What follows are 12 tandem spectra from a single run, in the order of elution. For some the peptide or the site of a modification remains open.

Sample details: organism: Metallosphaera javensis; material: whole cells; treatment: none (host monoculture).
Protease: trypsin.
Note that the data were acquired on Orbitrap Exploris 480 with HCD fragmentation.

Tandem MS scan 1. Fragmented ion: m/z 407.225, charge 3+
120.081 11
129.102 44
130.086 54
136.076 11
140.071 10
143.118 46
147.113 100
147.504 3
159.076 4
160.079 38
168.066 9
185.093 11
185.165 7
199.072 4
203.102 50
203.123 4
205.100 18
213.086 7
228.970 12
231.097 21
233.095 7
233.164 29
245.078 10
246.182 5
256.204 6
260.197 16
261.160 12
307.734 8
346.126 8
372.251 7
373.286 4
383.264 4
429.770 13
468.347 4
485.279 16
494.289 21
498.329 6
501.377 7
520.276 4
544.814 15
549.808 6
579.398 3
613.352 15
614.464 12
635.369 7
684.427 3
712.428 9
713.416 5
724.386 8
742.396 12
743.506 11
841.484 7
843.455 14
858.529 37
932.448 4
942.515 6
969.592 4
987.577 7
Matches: {"MTEDELK[Methyl]LVK": 0.65, "anything else": 0.35}
Neutral mass: 1218.653 Da
Ions assigned: 129.102 (y1-H2O), 130.086 (y1-NH3), 147.113 (y1), 203.102 (TE-CO internal), 205.100 (a2), 213.086 (TE-H2O internal), 231.097 (TE internal), 233.095 (b2), 245.078 (ED internal), 246.182 (y2), 256.204 (LK[Methyl] internal), 307.734 (y5++), 346.126 (TED internal), 372.251 (y6++), 429.770 (y7++), 485.279 (y8-H2O++), 494.289 (y8++), 498.329 (ELK[Methyl]L internal), 501.377 (y4), 544.814 (y9++), 614.464 (y5), 743.506 (y6), 858.529 (y7), 987.577 (y8)

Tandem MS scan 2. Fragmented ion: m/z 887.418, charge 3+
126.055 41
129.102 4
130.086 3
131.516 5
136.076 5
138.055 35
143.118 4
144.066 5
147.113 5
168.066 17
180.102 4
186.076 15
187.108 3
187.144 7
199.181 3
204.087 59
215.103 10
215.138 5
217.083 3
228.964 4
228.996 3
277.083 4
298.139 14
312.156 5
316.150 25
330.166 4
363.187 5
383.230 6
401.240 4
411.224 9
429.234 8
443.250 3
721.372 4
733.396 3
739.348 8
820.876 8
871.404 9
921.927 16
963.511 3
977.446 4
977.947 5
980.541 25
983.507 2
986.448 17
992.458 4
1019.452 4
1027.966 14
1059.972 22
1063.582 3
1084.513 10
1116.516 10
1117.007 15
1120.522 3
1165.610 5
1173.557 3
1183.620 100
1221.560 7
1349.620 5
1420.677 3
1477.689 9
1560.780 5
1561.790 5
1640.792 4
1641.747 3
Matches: {"VDTLIM[Oxidation]ETTYGAQLQTN[Deamidated]RDESEK picked at isotope +1": 0.40, "VDTLIM[Oxidation]ETTYGAQLQ[Deamidated]TNRDESEK picked at isotope +1": 0.20, "VDTLIM[Oxidation]ETTYGAQ[Deamidated]LQTNRDESEK picked at isotope +1": 0.10, "anything else": 0.30}
Neutral mass: 2659.232 Da (M+1 peak)
Ions assigned for the first candidate: 129.102 (y1-H2O), 130.086 (y1-NH3), 136.076 (imm(Y)), 147.113 (y1), 187.108 (a2), 215.103 (b2), 298.139 (b3-H2O), 316.150 (b3), 363.187 (y3), 401.240 (a4), 411.224 (b4-H2O), 429.234 (b4), 977.446 (y17-NH3++), 977.947 (y17-NH3++ 13C), 1084.513 (b19++)

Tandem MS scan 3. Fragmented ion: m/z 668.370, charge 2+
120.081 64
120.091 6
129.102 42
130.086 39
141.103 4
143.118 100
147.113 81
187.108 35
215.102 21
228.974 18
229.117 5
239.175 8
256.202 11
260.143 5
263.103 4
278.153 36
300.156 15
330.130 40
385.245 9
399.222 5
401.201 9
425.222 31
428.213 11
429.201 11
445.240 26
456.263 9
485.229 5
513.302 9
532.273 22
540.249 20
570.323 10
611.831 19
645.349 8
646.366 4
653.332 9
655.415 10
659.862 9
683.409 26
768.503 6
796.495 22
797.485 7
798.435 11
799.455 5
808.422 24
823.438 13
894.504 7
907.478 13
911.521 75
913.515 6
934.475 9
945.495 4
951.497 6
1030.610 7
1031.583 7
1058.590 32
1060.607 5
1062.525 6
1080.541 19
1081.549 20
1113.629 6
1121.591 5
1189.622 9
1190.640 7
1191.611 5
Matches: not identified
Neutral mass: 1334.725 Da

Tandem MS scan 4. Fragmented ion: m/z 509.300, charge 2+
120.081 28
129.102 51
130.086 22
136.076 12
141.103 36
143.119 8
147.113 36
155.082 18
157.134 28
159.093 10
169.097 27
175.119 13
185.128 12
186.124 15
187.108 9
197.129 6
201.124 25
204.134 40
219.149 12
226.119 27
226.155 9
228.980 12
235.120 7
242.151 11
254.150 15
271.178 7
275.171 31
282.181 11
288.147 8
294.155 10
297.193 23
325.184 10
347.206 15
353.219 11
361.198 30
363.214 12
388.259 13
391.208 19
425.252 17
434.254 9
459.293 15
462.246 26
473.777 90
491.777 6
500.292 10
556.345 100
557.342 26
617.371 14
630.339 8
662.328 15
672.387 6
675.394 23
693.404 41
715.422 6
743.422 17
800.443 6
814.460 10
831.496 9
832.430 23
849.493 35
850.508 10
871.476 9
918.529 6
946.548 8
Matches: {"APGVHPALAGK": 0.90}
Matched intensity: 73%
Bonds covered: 10 of 10
Neutral mass: 1016.585 Da
Termini: one end was not made by the enzyme
Order not shown by the fragments: none
Ions assigned: 129.102 (y1-H2O), 130.086 (y1-NH3), 141.103 (a2), 147.113 (y1), 155.082 (PG internal), 157.134 (AL-CO internal), 169.097 (b2), 185.128 (AL internal), 186.124 (y2-H2O), 187.108 (y2-NH3), 204.134 (y2), 226.119 (b3), 235.120 (HP internal), 242.151 (LAG internal), 254.150 (PGV internal), 275.171 (y3), 282.181 (PAL internal), 294.155 (GVH internal), 297.193 (a4), 325.184 (b4), 347.206 (y7++), 353.219 (PALA internal), 388.259 (y4), 391.208 (PGVH internal), 425.252 (y9++), 434.254 (a5), 459.293 (y5), 462.246 (b5), 473.777 (y10++), 500.292 (precursor-H2O++), 556.345 (y6), 630.339 (b7), 693.404 (y7), 715.422 (a8), 743.422 (b8), 814.460 (b9), 849.493 (y9), 871.476 (b10), 946.548 (y10)

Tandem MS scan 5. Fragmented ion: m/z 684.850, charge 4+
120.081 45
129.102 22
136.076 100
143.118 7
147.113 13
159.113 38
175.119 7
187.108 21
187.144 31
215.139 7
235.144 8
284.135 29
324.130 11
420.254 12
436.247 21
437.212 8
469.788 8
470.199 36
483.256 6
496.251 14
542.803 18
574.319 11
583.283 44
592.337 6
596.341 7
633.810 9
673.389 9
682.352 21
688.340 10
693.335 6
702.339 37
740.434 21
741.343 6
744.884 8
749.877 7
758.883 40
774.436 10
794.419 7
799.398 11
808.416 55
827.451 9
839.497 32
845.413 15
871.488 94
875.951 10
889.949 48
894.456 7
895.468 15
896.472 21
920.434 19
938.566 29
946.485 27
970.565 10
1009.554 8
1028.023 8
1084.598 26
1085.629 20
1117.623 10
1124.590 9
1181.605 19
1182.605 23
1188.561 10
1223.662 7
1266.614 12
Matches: {"EVIK[Methyl]VEDGNMHHLVYLYVIGEHQ": 0.40, "EVIKVED[Methyl]GNMHHLVYLYVIGEHQ": 0.25, "E[Methyl]VIKVEDGNMHHLVYLYVIGEHQ": 0.10, "EVIKVE[Methyl]DGNMHHLVYLYVIGEHQ": 0.10, "anything else": 0.15}
Neutral mass: 2735.371 Da
Ions assigned for the first candidate: 136.076 (imm(Y)), 284.135 (y2), 324.130 (GEH internal), 437.212 (IGEH internal), 470.199 (y4), 583.283 (y5), 633.810 (b11++), 682.352 (y6), 693.335 (b12-H2O++), 702.339 (b12++), 749.877 (b13-H2O++), 758.883 (b13++), 808.416 (b14++), 827.451 (b7), 845.413 (y7), 889.949 (b15++), 946.485 (b16++), 1028.023 (b17++), 1266.614 (b11)

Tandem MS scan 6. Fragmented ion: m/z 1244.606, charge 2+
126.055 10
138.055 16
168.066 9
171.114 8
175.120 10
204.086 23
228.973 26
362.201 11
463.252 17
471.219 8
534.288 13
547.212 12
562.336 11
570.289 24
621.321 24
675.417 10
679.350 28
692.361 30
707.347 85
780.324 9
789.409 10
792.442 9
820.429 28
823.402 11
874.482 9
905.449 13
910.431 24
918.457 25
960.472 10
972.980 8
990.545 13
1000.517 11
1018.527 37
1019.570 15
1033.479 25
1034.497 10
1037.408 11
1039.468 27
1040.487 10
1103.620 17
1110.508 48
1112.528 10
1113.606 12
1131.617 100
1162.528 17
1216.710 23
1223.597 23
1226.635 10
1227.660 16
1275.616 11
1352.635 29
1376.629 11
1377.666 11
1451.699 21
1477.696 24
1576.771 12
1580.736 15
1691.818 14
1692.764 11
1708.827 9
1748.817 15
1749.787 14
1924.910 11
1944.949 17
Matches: {"AVATNSPVGDVTTLEDEAS[Formyl]VEEVK": 0.80, "anything else": 0.20}
Neutral mass: 2487.197 Da
Ions assigned: 171.114 (b2), 789.409 (y7), 918.457 (y8), 972.980 (y18++), 1033.479 (y9), 1162.528 (y10), 1275.616 (y11), 1376.629 (y12), 1477.696 (y13), 1576.771 (y14), 1691.818 (y15), 1748.817 (y16), 1944.949 (y18)

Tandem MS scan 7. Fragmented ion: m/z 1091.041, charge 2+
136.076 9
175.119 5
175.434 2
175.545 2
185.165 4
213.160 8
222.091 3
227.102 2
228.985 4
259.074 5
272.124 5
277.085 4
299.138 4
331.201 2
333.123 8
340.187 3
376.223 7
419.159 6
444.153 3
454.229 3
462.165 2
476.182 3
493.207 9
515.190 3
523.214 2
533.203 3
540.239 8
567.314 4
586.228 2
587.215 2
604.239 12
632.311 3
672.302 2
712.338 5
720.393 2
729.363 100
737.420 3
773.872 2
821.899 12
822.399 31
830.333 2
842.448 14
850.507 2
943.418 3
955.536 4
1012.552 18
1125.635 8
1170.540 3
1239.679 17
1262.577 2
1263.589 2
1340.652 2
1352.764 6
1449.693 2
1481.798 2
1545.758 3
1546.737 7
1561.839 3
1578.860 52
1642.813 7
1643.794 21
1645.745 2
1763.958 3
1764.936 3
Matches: {"LVYYPPSVEEASGESADIVR": 0.65, "anything else": 0.35}
Neutral mass: 2180.067 Da
Ions assigned: 136.076 (imm(Y)), 175.119 (y1), 185.165 (a2), 213.160 (b2), 376.223 (b3), 821.899 (y16++), 1262.577 (y12), 1263.589 (y12 13C)

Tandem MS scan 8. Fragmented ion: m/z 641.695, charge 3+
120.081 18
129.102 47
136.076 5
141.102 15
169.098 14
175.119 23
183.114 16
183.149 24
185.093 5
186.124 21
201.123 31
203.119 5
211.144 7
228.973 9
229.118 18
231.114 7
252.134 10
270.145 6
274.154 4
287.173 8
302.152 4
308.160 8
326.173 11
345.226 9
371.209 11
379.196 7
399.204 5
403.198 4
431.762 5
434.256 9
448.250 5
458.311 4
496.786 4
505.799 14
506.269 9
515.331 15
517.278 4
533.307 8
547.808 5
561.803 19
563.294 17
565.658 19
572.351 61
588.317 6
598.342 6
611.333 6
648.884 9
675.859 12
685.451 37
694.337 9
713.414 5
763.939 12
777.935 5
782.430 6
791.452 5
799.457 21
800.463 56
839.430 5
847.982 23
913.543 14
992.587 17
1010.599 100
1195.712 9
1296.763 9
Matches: {"IDPAT[Dehydrated]FTGKPIDLGGLAVR": 0.65, "IDPATFT[Dehydrated]GKPIDLGGLAVR": 0.05, "anything else": 0.30}
Neutral mass: 1922.063 Da
Ions assigned for the first candidate: 120.081 (imm(F)), 141.102 (PA-CO internal), 169.098 (PA internal), 175.119 (y1), 183.149 (PI-CO internal), 186.124 (GK internal), 201.123 (a2), 203.119 (T[Dehydrated]F-CO internal), 211.144 (PI internal), 229.118 (b2), 231.114 (T[Dehydrated]F internal), 252.134 (PAT[Dehydrated] internal), 287.173 (TGK internal), 302.152 (AT[Dehydrated]F internal), 308.160 (b3-H2O), 326.173 (b3), 345.226 (y3), 379.196 (b4-H2O), 399.204 (PAT[Dehydrated]F internal), 403.198 (AT[Dehydrated]FT internal), 458.311 (y4), 505.799 (y10++), 515.331 (y5), 533.307 (y16+++), 565.658 (y17+++), 572.351 (y6), 648.884 (y13++), 713.414 (y14-H2O++), 763.939 (y15++), 799.457 (y16++), 800.463 (y8), 847.982 (y17++), 913.543 (y9), 992.587 (y10-H2O), 1010.599 (y10), 1195.712 (y12), 1296.763 (y13)

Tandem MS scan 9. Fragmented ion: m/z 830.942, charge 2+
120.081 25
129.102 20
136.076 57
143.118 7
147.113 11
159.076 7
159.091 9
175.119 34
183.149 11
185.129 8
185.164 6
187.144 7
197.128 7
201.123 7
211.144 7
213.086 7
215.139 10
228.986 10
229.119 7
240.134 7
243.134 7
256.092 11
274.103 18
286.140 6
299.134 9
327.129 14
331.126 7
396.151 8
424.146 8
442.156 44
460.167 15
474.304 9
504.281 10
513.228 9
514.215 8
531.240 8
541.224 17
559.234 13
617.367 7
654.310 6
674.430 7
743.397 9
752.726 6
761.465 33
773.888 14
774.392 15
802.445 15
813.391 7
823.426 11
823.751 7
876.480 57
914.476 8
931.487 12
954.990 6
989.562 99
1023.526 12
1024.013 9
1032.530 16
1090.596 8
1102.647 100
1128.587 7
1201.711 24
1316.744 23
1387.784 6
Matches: no reliable match
Neutral mass: 1659.869 Da

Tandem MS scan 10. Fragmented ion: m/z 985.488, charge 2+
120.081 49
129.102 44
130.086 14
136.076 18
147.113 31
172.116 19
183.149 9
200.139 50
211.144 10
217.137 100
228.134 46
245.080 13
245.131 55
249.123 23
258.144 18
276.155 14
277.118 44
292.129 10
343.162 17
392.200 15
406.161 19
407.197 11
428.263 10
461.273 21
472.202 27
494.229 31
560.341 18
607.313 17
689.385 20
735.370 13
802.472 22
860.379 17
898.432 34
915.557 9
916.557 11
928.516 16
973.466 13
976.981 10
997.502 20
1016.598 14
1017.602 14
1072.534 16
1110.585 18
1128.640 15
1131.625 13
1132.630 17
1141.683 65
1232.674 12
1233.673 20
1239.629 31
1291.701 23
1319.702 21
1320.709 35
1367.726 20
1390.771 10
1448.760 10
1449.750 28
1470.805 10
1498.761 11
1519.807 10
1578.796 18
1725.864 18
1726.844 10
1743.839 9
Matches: unknown
Neutral mass: 1968.961 Da

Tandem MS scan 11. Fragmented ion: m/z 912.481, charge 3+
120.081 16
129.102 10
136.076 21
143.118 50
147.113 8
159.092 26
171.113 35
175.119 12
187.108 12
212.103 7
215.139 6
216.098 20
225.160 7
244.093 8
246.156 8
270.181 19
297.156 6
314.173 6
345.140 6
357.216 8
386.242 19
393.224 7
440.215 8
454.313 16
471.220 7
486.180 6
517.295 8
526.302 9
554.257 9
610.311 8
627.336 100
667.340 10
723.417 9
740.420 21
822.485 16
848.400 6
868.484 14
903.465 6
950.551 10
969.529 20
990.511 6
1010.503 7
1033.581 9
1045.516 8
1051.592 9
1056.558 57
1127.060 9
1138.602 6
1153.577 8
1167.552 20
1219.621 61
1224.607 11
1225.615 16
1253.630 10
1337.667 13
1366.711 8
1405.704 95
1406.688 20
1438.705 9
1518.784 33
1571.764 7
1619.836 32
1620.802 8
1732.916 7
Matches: {"RIAIPN[Deamidated]GVQTISFGLGDDYNETILK": 0.85, "anything else": 0.15}
Matched intensity: 18%
Bonds covered: 9 of 24
Neutral mass: 2734.421 Da
Order not shown by the fragments: R1-I4, P5-G7, S12-F13, G14-L15, G16-L24
Ions assigned: 120.081 (imm(F)), 129.102 (y1-H2O), 136.076 (imm(Y)), 147.113 (y1), 454.313 (b4), 517.295 (b10-H2O++), 526.302 (b10++), 723.417 (b7), 822.485 (b8), 950.551 (b9), 1033.581 (b10-H2O), 1051.592 (b10), 1167.552 (y10), 1224.607 (y23-H2O++), 1337.667 (y12), 1571.764 (y14)

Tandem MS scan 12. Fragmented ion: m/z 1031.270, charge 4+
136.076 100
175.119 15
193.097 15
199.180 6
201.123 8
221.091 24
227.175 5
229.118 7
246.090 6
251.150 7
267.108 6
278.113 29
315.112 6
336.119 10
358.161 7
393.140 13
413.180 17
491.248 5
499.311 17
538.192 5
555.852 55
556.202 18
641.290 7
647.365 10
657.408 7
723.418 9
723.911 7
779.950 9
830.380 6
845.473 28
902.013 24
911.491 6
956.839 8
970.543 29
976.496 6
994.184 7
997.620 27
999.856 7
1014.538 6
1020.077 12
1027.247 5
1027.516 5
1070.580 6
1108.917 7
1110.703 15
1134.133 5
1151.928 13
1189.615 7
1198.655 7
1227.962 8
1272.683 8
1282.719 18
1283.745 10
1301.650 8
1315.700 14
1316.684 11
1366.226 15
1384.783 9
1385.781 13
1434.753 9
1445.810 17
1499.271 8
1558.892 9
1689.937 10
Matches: {"YGGYDIEDLVEHTSFEEVVHLMLYGDLPTK[Methyl]LQLQR": 0.85, "anything else": 0.15}
Matched intensity: 79%
Bonds covered: 23 of 34
Neutral mass: 4121.051 Da
Order not shown by the fragments: Y1-G2, L9-V10, S14-F15, E17-V18, Y24-D26, P28-K30, L31-Q34
Ions assigned: 136.076 (imm(Y)), 175.119 (y1), 193.097 (a2), 201.123 (DI-CO internal), 221.091 (b2), 229.118 (DI internal), 251.150 (HL internal), 267.108 (EH internal), 278.113 (b3), 336.119 (GYD internal), 358.161 (DIE internal), 393.140 (GGYD internal), 499.311 (y8++), 538.192 (b5-H2O), 555.852 (y9++), 556.202 (b5), 647.365 (y16+++), 657.408 (y5), 723.418 (y12++), 779.950 (y13++), 845.473 (y14++), 902.013 (y15++), 956.839 (y24+++), 970.543 (y16++), 997.620 (y8), 999.856 (y25+++), 1020.077 (y17++), 1070.580 (y27+++), 1108.917 (y28+++), 1110.703 (y9), 1134.133 (y19++), 1151.928 (y29+++), 1189.615 (y30+++), 1198.655 (y20++), 1227.962 (y31+++), 1315.700 (y22++), 1366.226 (y23++), 1434.753 (y24++), 1445.810 (y12), 1499.271 (y25++), 1558.892 (y13), 1689.937 (y14)